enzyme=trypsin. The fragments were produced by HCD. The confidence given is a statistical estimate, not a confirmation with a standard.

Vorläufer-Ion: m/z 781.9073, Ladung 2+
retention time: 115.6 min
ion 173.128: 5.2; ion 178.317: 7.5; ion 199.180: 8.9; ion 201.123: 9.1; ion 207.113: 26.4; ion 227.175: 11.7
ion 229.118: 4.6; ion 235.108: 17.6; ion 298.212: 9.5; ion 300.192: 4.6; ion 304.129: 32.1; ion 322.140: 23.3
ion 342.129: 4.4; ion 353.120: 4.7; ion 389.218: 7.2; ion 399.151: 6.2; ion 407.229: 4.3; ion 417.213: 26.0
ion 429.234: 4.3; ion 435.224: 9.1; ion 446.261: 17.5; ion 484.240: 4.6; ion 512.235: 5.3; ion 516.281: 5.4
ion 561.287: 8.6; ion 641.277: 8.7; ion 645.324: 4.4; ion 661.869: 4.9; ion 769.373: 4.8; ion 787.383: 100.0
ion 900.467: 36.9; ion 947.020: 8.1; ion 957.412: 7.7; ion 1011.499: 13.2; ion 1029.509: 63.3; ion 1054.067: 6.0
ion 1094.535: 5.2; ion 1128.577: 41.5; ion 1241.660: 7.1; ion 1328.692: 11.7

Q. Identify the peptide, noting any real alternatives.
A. SFSLVELPEDGLEK - high

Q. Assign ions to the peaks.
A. internal SL-CO at 173.128 | internal SL at 201.123 | a2+ at 207.113 | internal VE at 229.118 | b2+ at 235.108 | internal SLV at 300.192 | b3-H2O+ at 304.129 | b3+ at 322.140 | internal PED at 342.129 | internal PEDG at 399.151 | a4+ at 407.229 | b4-H2O+ at 417.213 | y4-NH3+ at 429.234 | b4+ at 435.224 | y4+ at 446.261 | internal PEDGL at 512.235 | b5-H2O+ at 516.281 | y5+ at 561.287 | internal PEDGLE at 641.277 | b6-H2O+ at 645.324 | y7-H2O+ at 769.373 | y7+ at 787.383 | y8+ at 900.467 | y9-H2O+ at 1011.499 | y9+ at 1029.509 | y10+ at 1128.577 | y11+ at 1241.660 | y12+ at 1328.692